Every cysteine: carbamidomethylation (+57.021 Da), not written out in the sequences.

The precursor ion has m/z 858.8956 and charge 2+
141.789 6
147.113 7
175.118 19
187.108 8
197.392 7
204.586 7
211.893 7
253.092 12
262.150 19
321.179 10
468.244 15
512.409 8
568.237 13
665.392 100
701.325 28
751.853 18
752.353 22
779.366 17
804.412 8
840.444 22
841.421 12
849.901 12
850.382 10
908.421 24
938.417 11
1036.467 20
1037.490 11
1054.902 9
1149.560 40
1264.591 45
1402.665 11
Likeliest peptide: DVTHDLQEMKEESR
Certainty: 99%
Modified residues: none
Calculated monoisotopic mass: 1715.7785 Da
Error: -1.1 ppm
Cleavages seen: 9 of 13
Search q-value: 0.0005
Precursor neutral mass: 1715.777 Da
Cleavage: one end was not made by the enzyme
Order not shown by the fragments: D1-V2, M9-E12
Explained peaks:
m/z 175.118: y1
m/z 262.150: y2
m/z 779.366: y6
m/z 908.421: y7
m/z 1036.467: y8
m/z 1149.560: y9
m/z 1264.591: y10
m/z 701.325: y11++
m/z 751.853: y12++
m/z 568.237: b5
m/z 938.417: b8
m/z 187.108: a2
m/z 849.901: precursor-H2O++
m/z 850.382: precursor-NH3++
m/z 253.092: internal HD
m/z 752.353: y12++ M+1

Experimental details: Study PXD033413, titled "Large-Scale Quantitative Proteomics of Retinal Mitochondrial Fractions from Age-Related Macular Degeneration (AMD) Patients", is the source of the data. Sample origin: Homo sapiens. Sample conditions: material: retinal pigment epithelium, organelle-enriched fraction; clinical group: no AMD (Minnesota Grading System stage 1). The digesting enzyme was trypsin. The mass spectrometer used for acquisition was Orbitrap Fusion Lumos.